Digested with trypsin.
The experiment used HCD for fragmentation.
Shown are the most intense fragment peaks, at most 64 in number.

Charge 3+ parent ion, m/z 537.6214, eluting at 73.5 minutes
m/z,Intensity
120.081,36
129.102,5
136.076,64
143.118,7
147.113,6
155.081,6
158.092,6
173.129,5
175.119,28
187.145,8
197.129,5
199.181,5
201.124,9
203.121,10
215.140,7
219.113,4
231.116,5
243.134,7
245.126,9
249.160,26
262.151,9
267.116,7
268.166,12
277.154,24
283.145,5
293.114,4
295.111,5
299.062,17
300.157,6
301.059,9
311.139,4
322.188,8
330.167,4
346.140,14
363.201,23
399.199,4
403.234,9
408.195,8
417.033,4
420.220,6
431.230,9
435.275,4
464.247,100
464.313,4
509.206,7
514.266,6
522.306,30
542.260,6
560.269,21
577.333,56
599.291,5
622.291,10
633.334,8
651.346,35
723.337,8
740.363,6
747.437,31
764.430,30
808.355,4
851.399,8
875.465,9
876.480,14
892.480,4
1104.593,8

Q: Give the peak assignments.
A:
y4	464.247
imm Y	136.076
y5	577.333
y7	747.437
y1	175.119
a2	249.160
b2	277.154
y3	363.201
y8	876.480
b5	622.291
internal MV-CO	203.121
y2-NH3	245.126
y2	262.151
y10	1104.593
b3	408.195
internal IT-CO	187.145
internal IT	215.140
internal YMVD	509.206
internal IE	243.134
internal YM-CO	267.116
y1-NH3	158.092
internal IEG	300.157
internal IT-H2O	197.129
internal MV	231.116
internal YM	295.111

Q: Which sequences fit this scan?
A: IYMVDIEGLITTSR [confident]

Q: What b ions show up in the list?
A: b2, b3 and b5.

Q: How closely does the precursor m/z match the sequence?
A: Computed m/z 537.6201, giving +2.4 ppm error.

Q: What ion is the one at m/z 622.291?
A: The peak at m/z 622.291 belongs to b5, i.e. the first 5 residues (IYMVD), charge 1+.

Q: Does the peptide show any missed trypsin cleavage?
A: Count: 0.